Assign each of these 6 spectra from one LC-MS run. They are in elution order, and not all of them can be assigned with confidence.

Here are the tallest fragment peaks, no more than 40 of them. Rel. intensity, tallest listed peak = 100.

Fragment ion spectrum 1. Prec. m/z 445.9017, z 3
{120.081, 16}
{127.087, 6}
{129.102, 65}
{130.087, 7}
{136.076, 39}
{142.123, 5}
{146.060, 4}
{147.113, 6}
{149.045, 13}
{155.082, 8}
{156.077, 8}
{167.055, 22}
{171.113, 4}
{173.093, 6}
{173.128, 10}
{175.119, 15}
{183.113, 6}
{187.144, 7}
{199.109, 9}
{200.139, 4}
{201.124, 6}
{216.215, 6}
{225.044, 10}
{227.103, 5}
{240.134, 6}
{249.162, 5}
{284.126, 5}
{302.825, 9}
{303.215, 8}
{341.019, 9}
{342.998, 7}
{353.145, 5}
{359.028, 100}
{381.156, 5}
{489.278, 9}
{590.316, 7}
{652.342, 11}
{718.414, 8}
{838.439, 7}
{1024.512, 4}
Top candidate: LTPGESVYGEKR (confidence 90%)
Precursor error: +0.2 ppm; Cleavages seen: 6 of 11; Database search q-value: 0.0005; Order not shown by the fragments: L1-P3, G4-E5, S6-V7, G9-E10
Marked peaks: 175.119 y1 | 303.215 y2 | 489.278 y4 | 652.342 y5 | 838.439 y7 | 1024.512 y9 | 187.144 a2 | 284.126 int PGE | 136.076 immonium Y

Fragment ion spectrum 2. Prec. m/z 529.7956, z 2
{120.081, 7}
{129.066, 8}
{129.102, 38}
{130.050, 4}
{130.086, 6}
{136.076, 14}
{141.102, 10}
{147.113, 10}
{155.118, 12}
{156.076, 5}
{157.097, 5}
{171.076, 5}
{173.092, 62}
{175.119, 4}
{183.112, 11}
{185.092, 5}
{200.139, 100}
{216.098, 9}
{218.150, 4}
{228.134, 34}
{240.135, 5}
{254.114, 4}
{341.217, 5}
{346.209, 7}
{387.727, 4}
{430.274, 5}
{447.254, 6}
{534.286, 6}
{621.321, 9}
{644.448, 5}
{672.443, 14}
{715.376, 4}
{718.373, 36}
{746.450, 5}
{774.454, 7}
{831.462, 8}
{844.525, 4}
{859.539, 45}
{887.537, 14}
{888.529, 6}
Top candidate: NIIPSSTGAAK (confidence 99%)
Precursor error: -0.1 ppm; Cleavages seen: 8 of 10; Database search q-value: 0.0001; Order not shown by the fragments: N1-I2, G8-A9
Marked peaks: 147.113 y1 | 218.150 y2 | 346.209 y4 | 447.254 y5 | 534.286 y6 | 621.321 y7 | 718.373 y8 | 831.462 y9 | 228.134 b2 | 341.217 b3 | 129.102 y1-18 | 130.086 y1-17 | 200.139 a2 | 129.066 int GA | 157.097 int PS-28 | 185.092 int PS

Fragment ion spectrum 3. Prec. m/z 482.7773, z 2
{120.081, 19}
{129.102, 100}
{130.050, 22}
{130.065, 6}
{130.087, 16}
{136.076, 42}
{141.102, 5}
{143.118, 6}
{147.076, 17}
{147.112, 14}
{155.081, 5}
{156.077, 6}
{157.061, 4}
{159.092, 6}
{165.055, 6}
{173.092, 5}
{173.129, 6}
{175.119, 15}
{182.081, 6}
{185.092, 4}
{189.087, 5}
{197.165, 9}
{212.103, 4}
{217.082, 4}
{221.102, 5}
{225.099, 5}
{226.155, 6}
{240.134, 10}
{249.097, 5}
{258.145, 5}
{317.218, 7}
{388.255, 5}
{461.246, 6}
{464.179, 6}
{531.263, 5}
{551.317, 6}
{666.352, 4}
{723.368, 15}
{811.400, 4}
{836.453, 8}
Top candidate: KIGDYAGIK (confidence 99%)
Precursor error: +1.2 ppm; Cleavages seen: 7 of 8; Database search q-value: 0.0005; Order not shown by the fragments: G7-I8
Marked peaks: 147.112 y1 | 317.218 y3 | 388.255 y4 | 551.317 y5 | 666.352 y6 | 723.368 y7 | 836.453 y8 | 129.102 y1-18 | 130.087 y1-17 | 136.076 immonium Y

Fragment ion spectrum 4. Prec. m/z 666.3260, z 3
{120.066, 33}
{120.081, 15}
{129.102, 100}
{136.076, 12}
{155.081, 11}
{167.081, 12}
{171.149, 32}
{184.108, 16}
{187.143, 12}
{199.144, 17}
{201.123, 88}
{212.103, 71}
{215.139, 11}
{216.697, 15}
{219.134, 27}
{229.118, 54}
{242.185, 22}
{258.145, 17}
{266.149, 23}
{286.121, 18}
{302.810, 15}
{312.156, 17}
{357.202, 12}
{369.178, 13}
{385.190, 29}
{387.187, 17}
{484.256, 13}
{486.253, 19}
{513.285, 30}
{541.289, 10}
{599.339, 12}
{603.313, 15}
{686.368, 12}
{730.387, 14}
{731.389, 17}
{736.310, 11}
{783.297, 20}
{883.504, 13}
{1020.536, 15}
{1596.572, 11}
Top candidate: KLEDLSPSTHNMDVPNVT (confidence 90%)
Precursor error: -0.5 ppm; Cleavages seen: 6 of 17; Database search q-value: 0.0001; Order not shown by the fragments: K1-L2, E3-D4, P7-N16
Marked peaks: 120.066 y1 | 219.134 y2 | 242.185 b2 | 486.253 b4 | 599.339 b5 | 686.368 b6 | 201.123 y2-18 | 312.156 int DVP

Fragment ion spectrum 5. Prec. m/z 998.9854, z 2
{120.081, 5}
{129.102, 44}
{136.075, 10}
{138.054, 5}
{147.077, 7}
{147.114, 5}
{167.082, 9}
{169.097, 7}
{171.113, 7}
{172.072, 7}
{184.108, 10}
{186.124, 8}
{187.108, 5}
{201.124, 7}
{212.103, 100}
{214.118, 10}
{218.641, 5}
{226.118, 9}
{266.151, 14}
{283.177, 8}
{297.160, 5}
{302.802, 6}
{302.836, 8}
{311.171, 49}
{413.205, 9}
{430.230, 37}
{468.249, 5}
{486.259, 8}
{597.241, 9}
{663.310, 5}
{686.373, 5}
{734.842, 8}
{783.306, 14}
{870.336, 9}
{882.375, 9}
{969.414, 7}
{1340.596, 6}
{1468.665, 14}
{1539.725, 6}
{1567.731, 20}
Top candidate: KLEDLSPSTHNMDVPNVT (confidence 60%)
Marked peaks: 430.230 y4 | 486.259 b4 | 686.373 b6 | 1468.665 b13 | 734.842 b13^2 | 1567.731 b14 | 201.124 y2-18 | 413.205 y4-17 | 468.249 b4-18 | 311.171 int VPN

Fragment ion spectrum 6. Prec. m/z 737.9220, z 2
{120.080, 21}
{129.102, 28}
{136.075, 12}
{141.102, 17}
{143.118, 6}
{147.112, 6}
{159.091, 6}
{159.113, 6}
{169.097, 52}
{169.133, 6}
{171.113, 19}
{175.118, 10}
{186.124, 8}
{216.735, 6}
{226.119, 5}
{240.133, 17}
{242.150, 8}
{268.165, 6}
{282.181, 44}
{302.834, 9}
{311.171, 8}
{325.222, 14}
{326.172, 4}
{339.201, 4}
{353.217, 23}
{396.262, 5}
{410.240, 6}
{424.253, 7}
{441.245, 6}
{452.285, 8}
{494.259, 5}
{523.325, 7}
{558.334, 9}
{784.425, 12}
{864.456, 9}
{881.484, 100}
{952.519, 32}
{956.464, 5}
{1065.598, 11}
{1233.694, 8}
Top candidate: VAAPALAPPEVAVNR (confidence 99%)
Precursor error: -0.6 ppm; Cleavages seen: 9 of 14; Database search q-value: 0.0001; Order not shown by the fragments: V1-A2, P9-E10, V11-N14
Marked peaks: 175.118 y1 | 558.334 y5 | 784.425 y7 | 881.484 y8 | 441.245 y8^2 | 952.519 y9 | 1065.598 y10 | 1233.694 y12 | 171.113 b2 | 242.150 b3 | 339.201 b4 | 410.240 b5 | 523.325 b6 | 864.456 y8-17 | 143.118 a2 | 141.102 int AP-28 | 169.097 int AP | 240.133 int AAP | 282.181 int PAL | 311.171 int AAPA | 326.172 int PEV | 353.217 int APAL | 494.259 int PPEVA

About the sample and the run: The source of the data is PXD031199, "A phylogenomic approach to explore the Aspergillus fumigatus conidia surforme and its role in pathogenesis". The sample: material: conidial surface peptides (trypsin shaving); medium: potato dextrose agar. Protease used: trypsin. What were the spectra measured on? Q Exactive HF.